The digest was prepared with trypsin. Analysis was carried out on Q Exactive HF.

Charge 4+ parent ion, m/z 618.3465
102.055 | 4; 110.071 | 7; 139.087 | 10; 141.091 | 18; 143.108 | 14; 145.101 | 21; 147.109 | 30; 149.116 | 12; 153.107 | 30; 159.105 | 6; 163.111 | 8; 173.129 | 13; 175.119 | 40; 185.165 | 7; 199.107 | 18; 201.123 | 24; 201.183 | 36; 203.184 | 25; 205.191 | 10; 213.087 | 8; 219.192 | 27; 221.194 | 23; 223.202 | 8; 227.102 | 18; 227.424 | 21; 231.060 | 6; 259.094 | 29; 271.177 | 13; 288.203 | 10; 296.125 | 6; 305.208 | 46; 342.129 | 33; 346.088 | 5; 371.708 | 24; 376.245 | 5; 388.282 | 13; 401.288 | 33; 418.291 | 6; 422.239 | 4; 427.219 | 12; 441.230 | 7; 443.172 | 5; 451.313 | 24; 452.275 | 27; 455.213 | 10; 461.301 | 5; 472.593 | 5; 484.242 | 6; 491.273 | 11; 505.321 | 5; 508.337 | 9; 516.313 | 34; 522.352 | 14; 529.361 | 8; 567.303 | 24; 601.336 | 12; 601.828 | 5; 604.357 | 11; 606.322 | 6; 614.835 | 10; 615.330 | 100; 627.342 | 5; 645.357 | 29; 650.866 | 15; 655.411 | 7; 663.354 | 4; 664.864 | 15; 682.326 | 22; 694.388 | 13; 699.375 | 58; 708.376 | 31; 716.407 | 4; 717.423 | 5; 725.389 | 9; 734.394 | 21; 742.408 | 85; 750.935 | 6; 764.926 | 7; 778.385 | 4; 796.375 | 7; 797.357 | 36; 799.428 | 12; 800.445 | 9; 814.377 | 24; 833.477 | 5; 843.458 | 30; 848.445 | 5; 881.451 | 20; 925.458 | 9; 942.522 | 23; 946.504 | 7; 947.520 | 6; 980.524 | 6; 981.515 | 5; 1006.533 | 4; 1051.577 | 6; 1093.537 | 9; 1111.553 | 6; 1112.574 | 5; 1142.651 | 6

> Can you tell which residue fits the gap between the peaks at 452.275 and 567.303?
The spacing of 115.028 matches aspartate (D), whose residue mass is 115.027.

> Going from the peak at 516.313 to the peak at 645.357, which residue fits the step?
Gap: 129.044 | Match: glutamate (E) | Residue mass: 129.043

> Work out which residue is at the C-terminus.
Arginine, symbol R.

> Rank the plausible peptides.
1. [+304.2054]-FDDDK[+304.2054]VSIVTPEDILR	99%

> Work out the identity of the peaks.
102.055 imm. E; 173.129 SI-CO internal; 175.119 y1; 199.107 TP internal; 201.123 SI internal; 227.102 PE internal; 231.060 DD internal; 271.177 y2-NH3; 288.203 y2; 342.129 PED internal; 346.088 DDD internal; 371.708 y6(2+); 401.288 y3; 422.239 y7(2+); 427.219 VTPE internal; 452.275 b1; 455.213 PEDI internal; 516.313 y4; 567.303 b2; 606.322 b5-H2O(2+); 615.330 b5(2+); 627.342 y5-H2O; 645.357 y5; 664.864 b6(2+); 682.326 b3; 699.375 b7-H2O(2+); 708.376 b7(2+); 725.389 y6-NH3; 742.408 y6; 764.926 b8(2+); 778.385 DDDK[+304.2054] internal; 797.357 b4; 843.458 y7; 942.522 y8; 1142.651 y10

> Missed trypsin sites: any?
1, C-terminal to K5.

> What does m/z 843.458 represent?
m/z 843.458 is y7: the last 7 residues (TPEDILR), charge 1+.